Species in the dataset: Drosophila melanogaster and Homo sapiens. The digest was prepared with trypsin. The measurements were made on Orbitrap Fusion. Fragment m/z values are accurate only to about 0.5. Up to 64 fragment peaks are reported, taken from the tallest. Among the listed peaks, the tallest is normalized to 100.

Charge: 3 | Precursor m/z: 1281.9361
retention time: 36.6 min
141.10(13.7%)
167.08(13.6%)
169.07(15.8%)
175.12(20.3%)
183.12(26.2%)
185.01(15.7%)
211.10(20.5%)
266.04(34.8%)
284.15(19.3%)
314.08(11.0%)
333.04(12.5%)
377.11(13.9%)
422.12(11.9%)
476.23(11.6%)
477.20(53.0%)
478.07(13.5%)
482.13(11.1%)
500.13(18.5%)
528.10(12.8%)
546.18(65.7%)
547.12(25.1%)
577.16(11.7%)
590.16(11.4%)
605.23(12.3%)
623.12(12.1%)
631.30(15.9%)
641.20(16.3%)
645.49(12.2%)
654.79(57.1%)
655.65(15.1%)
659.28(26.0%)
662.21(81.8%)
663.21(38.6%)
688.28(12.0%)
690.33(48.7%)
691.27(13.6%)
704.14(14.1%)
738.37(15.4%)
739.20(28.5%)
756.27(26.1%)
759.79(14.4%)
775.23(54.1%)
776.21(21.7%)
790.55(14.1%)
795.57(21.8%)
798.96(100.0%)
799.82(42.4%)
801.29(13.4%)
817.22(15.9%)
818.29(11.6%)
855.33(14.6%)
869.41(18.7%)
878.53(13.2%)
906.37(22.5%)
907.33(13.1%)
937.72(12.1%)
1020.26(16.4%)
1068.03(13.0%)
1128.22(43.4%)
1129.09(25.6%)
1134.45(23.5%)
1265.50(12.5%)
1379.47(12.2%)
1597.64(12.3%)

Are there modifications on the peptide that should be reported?
Negative.

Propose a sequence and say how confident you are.
APPAATHESSTEEAPLPSVFDLPSFMNNMLGQGSSAR (prob. 99%)

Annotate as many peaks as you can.
175.12	y1+
333.04	y3+
167.08	y3++
477.20	y5+
605.23	y6+
662.21	y7+
906.37	y9+
1020.26	y10+
1134.45	y11+
1265.50	y12+
798.96	y15++
855.33	y16++
1128.22	y21++
169.07	b2+
266.04	b3+
590.16	b12++
654.79	b13++
1379.47	b14+
690.33	b14++
795.57	b16++
1068.03	b21++
878.53	b18-H2O++
141.10	a2+
775.23	y8+ or b8+
478.07	y5+ isotope
663.21	y7+ isotope
907.33	y9+ isotope